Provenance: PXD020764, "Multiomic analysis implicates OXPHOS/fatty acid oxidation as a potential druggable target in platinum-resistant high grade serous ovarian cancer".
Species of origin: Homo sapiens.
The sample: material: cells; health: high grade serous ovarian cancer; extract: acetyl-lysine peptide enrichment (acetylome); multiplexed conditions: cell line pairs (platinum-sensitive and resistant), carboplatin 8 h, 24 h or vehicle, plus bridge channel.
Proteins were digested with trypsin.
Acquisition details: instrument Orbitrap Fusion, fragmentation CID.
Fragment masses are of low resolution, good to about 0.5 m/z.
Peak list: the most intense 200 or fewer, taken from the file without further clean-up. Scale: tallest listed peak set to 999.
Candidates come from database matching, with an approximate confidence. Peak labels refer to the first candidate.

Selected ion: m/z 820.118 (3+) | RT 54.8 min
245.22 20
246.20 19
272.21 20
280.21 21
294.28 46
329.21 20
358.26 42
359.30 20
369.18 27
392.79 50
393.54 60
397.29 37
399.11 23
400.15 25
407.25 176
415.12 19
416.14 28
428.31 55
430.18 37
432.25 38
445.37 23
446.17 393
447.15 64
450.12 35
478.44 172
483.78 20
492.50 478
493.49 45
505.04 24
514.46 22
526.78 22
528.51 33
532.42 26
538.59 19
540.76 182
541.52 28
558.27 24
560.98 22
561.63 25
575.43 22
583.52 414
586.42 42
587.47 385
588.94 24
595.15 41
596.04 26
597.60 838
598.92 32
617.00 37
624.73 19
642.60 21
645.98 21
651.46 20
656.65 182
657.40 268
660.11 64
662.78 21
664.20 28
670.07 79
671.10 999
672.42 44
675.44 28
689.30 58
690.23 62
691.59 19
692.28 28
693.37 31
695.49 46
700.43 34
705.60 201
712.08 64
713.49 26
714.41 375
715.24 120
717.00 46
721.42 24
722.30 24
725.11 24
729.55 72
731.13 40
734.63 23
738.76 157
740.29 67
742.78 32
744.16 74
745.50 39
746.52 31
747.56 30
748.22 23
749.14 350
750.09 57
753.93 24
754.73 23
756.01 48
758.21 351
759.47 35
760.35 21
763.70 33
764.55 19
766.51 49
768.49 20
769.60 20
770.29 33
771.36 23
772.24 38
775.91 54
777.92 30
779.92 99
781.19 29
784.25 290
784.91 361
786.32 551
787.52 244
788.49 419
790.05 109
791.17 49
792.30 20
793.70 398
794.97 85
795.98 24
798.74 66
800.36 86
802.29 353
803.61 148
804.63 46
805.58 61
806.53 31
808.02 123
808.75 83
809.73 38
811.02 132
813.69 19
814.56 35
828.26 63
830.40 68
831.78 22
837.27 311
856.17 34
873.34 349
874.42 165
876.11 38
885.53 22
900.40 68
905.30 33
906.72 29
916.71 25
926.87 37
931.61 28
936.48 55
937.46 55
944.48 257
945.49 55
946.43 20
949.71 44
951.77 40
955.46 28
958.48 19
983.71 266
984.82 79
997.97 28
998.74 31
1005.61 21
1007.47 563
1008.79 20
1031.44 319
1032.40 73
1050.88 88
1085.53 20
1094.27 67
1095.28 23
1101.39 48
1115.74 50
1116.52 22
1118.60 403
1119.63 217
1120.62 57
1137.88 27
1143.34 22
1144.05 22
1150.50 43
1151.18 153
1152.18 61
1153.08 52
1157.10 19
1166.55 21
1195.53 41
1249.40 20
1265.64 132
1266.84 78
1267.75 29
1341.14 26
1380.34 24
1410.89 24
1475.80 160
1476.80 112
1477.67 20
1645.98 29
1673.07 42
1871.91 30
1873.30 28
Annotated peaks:
- 272.21: y2
- 446.17: y4
- 689.30: y6
- 786.32: y7
- 873.34: y8
- 944.48: y9
- 1031.44: y10
- 1118.60: y11
- 1265.64: y12
- 1475.80: y14
- 738.76: y14(2+)
- 1871.91: y17
- 587.47: b1
- 407.25: b3(2+)
- 983.71: b4
- 492.50: b4(2+)
- 540.76: b5(2+)
- 597.60: b6(2+)
- 671.10: b7(2+)
- 714.41: b8(2+)
- 758.21: b9(2+)
- 793.70: b10(2+)
- 1673.07: b11
- 837.27: b11(2+)
- 1007.47: b14(2+)
- 1050.88: b15(2+)
- 705.60: b8-H2O(2+)
- 749.14: b9-H2O(2+)
- 656.65: a2
- 447.15: y4 M+1
- 874.42: y8 M+1
- 945.49: y9 M+1
- 984.82: b4 M+1
- 1032.40: y10 M+1
- 1119.63: y11 M+1
- 1476.80: y14 M+1
Proposed peptide: [TMT6plex]-K[TMT6plex]PEK[Acetyl]PLFSSASPQDSSPR 0.99
Modifications: a TMT 6/10/11-plex tag on the N-terminus, a TMT 6/10/11-plex tag on K1 and acetylation on K4 | Intensity explained: 53% | Species: Homo sapiens | Measured neutral mass: 2457.332 Da | Residues whose order the peaks leave open: P2-E3, Q13-D14, P17-R18